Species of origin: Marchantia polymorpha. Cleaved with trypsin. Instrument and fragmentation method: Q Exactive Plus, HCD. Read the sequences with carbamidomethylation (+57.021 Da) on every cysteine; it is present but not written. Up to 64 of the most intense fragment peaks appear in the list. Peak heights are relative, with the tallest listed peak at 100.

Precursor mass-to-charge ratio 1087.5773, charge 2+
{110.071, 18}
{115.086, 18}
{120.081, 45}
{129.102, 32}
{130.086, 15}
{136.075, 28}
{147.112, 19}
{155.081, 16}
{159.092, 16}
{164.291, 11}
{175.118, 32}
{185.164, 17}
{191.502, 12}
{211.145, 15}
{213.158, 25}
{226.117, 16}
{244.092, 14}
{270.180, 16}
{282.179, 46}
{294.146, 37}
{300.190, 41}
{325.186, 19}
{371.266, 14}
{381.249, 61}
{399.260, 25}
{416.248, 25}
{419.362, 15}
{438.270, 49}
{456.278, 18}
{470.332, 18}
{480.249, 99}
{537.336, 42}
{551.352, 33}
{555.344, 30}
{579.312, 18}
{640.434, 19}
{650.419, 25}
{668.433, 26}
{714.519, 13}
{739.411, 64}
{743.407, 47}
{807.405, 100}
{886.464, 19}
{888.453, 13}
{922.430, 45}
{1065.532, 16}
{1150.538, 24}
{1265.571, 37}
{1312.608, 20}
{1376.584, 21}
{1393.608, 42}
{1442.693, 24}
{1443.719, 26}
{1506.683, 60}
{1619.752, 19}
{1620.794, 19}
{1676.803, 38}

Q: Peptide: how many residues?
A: Number of residues: 20.

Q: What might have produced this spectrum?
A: VLSVVGILQDEVDPMVSVM(ox)K - very high, 99%

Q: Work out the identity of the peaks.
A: 129.10 -> y1-H2O, 130.09 -> y1-NH3, 147.11 -> y1, 185.16 -> a2, 213.16 -> b2, 244.09 -> int(QD), 270.18 -> int(VGI), 282.18 -> b3-H2O, 294.15 -> y2, 300.19 -> b3, 371.27 -> a4, 381.25 -> b4-H2O, 399.26 -> b4, 416.25 -> y4-CH4SO, 480.25 -> y4, 537.34 -> b6-H2O, 555.34 -> b6, 579.31 -> y5, 640.43 -> a7, 650.42 -> b7-H2O, 668.43 -> b7, 743.41 -> y7-CH4SO, 807.41 -> y7, 888.45 -> y16++, 922.43 -> y8, 1150.54 -> y10, 1265.57 -> y11, 1376.58 -> y12-NH3, 1393.61 -> y12, 1676.80 -> y15

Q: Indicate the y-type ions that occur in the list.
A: y1, y2, y4, y5, y7, y8, y10, y11, y12, y15 and y16.

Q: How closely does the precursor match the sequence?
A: A theoretical m/z of 1087.5760 puts the error at +1.2 ppm.